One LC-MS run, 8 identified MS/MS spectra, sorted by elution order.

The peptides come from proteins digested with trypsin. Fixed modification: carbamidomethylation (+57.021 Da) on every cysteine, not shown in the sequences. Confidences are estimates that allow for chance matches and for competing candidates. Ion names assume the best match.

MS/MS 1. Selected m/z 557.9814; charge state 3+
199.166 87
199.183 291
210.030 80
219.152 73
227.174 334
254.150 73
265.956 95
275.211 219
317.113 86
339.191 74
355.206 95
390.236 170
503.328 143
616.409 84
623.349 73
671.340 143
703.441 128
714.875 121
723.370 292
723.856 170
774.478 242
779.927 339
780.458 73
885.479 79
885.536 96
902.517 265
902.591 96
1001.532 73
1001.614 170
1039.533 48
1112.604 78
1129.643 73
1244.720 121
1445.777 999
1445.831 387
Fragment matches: 275.211 (y2); 390.236 (y3); 503.328 (y4); 616.409 (y5); 703.441 (y6); 774.478 (y7); 902.517 (y8); 1001.614 (y9); 1129.643 (y10); 1445.777 (y13); 723.370 (y13(2+)); 779.927 (y14(2+)); 227.174 (b2); 671.340 (b6); 714.875 (y13-NH3(2+)); 199.183 (a2); 317.113 (internal NSD)
Putative IDs:
- IINSDQVQASLLDKK (0.99)
Chemical formula: C72H126N20O25; Precursor error: +1.2 ppm; Backbone bonds with an ion: 11 of 14

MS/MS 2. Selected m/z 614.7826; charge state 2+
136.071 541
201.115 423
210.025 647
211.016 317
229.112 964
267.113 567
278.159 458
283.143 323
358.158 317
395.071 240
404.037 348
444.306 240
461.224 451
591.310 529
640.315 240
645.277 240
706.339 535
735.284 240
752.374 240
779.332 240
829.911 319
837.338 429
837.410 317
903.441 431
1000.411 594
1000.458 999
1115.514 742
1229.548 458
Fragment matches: 278.159 (y2); 591.310 (y5); 706.339 (y6); 1000.458 (y8); 358.158 (internal DIE)
Putative IDs:
- LDYMDIEAMK (0.90)
Chemical formula: C53H85N11O18S2; Precursor error: -0.7 ppm; Backbone bonds with an ion: 4 of 9

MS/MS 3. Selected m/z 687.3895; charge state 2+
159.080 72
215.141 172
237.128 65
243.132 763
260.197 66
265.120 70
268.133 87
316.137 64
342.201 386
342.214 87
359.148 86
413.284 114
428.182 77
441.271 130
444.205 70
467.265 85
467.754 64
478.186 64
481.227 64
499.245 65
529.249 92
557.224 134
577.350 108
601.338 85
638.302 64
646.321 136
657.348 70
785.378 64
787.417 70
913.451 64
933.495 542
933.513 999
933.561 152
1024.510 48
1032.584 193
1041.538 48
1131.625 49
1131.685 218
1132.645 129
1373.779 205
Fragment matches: 260.197 (y2); 933.513 (y9); 467.265 (y9(2+)); 1032.584 (y10); 1131.625 (y11); 243.132 (b2); 342.201 (b3); 441.271 (b4); 215.141 (a2); 1373.779 (precursor)
Putative IDs:
- IEVVPTSASMVLK (0.90)
Chemical formula: C61H108N14O19S; Precursor error: +0.6 ppm; Backbone bonds with an ion: 4 of 12

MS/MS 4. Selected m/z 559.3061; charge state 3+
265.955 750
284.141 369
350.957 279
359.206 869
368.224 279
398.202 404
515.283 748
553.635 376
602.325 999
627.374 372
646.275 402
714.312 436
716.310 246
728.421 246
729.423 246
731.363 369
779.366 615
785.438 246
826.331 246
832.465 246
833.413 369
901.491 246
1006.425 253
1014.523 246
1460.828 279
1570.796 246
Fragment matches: 359.206 (y3); 515.283 (y5); 602.325 (y6); 731.363 (y7); 832.465 (b8); 553.635 (precursor-NH3(3+))
Putative IDs:
- LLIYGASNLESGVPSR (0.90)
Chemical formula: C74H122N20O24; Precursor error: +1.4 ppm; Backbone bonds with an ion: 5 of 15

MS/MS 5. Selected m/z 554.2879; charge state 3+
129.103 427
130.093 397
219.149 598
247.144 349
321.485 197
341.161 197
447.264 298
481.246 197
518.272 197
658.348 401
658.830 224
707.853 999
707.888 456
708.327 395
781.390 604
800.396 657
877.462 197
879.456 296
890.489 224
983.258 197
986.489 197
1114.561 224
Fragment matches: 800.396 (y7); 986.489 (y8); 1114.561 (y9); 707.853 (y12(2+)); 781.390 (y13(2+)); 247.144 (b2); 129.103 (y1-H2O); 658.348 (b6-NH3); 219.149 (a2)
Putative IDs:
- VFVSNKWGFTNFSK (0.90)
Chemical formula: C80H113N19O20; Precursor error: +0.6 ppm; Backbone bonds with an ion: 5 of 13

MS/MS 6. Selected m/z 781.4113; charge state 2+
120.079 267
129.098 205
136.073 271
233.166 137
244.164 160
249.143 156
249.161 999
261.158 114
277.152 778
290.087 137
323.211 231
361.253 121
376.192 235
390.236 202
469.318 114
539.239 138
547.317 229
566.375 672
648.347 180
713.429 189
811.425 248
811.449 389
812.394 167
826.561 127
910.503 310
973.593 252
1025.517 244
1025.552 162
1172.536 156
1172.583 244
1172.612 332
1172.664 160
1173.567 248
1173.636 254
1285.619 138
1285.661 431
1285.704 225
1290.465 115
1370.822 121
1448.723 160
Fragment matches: 547.317 (y5); 648.347 (y6); 811.425 (y7); 910.503 (y8); 1025.517 (y9); 1172.583 (y10); 1285.661 (y11); 1448.723 (y12); 277.152 (b2); 390.236 (b3); 249.161 (a2); 233.166 (internal IF-CO); 261.158 (internal IF); 120.079 (imm. F); 136.073 (imm. Y)
Putative IDs:
- IYIFDVYTGETLK (0.99)
Chemical formula: C75H112N14O22; Precursor error: +0.3 ppm; Backbone bonds with an ion: 8 of 12

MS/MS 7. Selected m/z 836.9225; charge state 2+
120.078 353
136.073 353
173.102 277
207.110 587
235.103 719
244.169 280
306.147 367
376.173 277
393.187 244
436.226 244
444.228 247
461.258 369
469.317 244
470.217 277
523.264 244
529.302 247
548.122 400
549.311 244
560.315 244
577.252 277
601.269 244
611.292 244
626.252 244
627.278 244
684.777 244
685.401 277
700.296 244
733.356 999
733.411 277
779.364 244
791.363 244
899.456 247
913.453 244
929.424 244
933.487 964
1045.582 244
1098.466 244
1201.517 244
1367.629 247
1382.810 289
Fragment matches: 461.258 (y3); 733.356 (y6); 933.487 (y8); 306.147 (b3); 393.187 (b4); 627.278 (b6); 444.228 (y3-NH3); 207.110 (a2); 120.078 (imm. F); 136.073 (imm. Y)
Putative IDs:
- YAASSFLSLSANQWK (0.90)
Chemical formula: C77H113N19O23; Precursor error: +2.9 ppm; Backbone bonds with an ion: 6 of 14

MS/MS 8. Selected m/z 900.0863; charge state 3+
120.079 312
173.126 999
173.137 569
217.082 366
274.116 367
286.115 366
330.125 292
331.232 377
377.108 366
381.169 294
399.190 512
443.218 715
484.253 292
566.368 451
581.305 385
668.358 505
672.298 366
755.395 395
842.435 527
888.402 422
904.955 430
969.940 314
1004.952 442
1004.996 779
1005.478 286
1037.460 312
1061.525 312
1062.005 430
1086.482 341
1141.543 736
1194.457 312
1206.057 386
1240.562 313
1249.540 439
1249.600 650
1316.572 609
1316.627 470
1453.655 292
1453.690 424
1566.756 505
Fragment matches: 331.232 (y3); 668.358 (y6); 755.395 (y7); 842.435 (y8); 1316.572 (y12); 1453.655 (y13); 1004.952 (y18(2+)); 1061.525 (y19(2+)); 1141.543 (y20(2+)); 1206.057 (y21(2+)); 1249.540 (y22(2+)); 1240.562 (y22-H2O(2+)); 399.190 (b4-H2O); 672.298 (b6-H2O); 173.126 (a2); 217.082 (internal SE); 443.218 (internal LAEE)
Putative IDs:
- SISECLAEEIIHCANESSSSYAIK (0.90)
Chemical formula: C112H180N30O43S2; Precursor error: +4.0 ppm; Backbone bonds with an ion: 11 of 23